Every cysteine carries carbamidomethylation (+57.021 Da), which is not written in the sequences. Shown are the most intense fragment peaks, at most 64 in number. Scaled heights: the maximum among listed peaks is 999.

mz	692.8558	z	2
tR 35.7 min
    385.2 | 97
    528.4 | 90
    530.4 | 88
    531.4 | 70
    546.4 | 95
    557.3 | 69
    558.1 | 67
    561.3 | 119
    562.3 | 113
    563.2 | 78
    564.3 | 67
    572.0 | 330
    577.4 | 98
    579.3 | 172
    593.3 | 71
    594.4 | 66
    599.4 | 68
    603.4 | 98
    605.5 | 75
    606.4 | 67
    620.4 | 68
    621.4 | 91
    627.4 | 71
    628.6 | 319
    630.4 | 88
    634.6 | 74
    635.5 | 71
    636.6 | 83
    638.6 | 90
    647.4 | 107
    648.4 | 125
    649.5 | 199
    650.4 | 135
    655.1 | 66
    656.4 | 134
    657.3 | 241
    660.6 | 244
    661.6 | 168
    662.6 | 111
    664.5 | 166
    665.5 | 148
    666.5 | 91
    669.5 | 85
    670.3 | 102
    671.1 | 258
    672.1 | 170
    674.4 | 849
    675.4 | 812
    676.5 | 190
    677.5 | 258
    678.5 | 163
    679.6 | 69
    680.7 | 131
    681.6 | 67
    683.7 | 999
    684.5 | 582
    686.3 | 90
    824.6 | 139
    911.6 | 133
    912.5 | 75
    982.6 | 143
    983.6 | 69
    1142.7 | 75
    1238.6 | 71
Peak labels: 385.2 (b3-H2O), 530.4 (y4), 561.3 (b5), 572.0 (y9^2+), 628.6 (y10^2+), 677.5 (y5), 683.7 (prec-H2O^2+), 824.6 (y6), 911.6 (y7), 912.5 (y7 isotope), 982.6 (y8), 1142.7 (y9), 1238.6 (b10)
What it could be:
#1 ELCASFFQRVK: almost certain
PTMs: only the fixed ones; Molecular formula: C62H97N17O17S; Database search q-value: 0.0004; Residues the ladder does not order: Q8-V10

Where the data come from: Experimental condition: run type: standard; material: synthetic tryptic peptide pool. Mass spectrometer: Orbitrap Fusion ETD. Fragmentation method: CID. The fragment scans are low resolution (about ±0.5 m/z). No biological sample was used; the peptides were synthesised.